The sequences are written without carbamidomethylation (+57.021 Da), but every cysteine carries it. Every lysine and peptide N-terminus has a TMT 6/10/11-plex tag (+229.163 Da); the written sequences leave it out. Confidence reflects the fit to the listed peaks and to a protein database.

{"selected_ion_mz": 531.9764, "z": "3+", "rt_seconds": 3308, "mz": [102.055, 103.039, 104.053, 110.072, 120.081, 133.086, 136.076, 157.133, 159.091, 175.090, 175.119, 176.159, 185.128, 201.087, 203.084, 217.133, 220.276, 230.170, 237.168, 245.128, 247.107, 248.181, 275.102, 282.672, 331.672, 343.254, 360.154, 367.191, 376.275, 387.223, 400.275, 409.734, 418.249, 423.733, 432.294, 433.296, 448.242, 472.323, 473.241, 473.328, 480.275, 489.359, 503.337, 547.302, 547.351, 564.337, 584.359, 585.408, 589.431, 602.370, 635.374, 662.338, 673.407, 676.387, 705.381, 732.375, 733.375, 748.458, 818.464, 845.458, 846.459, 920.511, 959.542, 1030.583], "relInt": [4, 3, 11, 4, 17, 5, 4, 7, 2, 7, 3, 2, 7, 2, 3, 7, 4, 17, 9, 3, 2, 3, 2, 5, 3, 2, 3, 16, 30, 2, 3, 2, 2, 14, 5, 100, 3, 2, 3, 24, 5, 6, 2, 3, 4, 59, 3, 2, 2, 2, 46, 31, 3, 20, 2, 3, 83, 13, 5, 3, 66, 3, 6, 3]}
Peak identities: y1 (376.275); y2 (433.296); y3 (564.337); y3^2 (282.672); y4 (635.374); y5 (748.458); b2 (448.242); b4 (662.338); b5 (733.375); b6 (846.459); b7 (959.542); b8 (1030.583); a5 (705.381); a6 (818.464); int(AI-CO) (157.133); int(AM-CO) (175.090); int(AI) (185.128); int(AM) (203.084); imm(M) (104.053); cleaved tag (230.170)
Suggested sequence: SMVDAILAMGK
Posterior probability: 99%
Molecular formula: C64[13C]8H126N14[15N]2O19S2; Bonds covered: 8 of 10; Precursor neutral mass: 1592.907 Da

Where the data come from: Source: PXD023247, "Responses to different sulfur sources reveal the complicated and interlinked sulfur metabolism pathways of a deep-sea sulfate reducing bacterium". The sample originates from Oceanidesulfovibrio marinus. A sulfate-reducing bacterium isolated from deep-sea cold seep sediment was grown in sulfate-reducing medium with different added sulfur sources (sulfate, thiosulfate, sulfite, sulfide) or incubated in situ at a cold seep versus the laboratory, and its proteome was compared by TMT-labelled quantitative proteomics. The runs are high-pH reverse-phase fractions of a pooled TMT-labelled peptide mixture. Cleavage enzyme: trypsin. Spectra were acquired by HCD fragmentation; the instrument was Q Exactive Plus.